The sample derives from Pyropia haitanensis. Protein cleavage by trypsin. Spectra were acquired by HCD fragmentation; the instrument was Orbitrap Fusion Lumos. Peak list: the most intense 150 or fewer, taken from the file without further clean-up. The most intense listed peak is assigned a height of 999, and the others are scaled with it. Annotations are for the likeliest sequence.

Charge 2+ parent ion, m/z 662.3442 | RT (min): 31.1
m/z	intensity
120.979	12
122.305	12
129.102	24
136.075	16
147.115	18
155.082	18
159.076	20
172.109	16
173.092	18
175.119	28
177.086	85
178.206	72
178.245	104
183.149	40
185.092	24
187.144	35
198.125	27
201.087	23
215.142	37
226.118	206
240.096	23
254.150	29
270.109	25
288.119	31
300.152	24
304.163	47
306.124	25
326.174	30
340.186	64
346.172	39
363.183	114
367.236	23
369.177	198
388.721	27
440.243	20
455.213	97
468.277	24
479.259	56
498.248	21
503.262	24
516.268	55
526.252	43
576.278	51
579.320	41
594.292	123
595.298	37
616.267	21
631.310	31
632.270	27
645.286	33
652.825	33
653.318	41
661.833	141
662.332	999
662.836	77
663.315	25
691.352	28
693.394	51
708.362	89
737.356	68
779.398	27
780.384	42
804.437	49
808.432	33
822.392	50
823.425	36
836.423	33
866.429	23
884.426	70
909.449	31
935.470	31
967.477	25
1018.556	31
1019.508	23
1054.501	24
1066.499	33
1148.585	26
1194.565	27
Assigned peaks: 177.086 y2, 306.124 y3, 516.268 y5, 884.426 y9, 215.142 b2, 440.243 b4, 693.394 b7, 808.432 b8, 1018.556 b10, 159.076 y2-H2O, 288.119 y3-H2O, 498.248 y5-H2O, 866.429 y9-H2O, 187.144 a2
Sequences that fit:
  ITPQPGVDPIEAS	0.99
Precursor error: +1.5 ppm; Explained intensity: 12%; Backbone bonds with an ion: 6 of 12; Residues whose order the peaks leave open: I1-T2, P3-Q4, P5-V7, P9-I10, A12-S13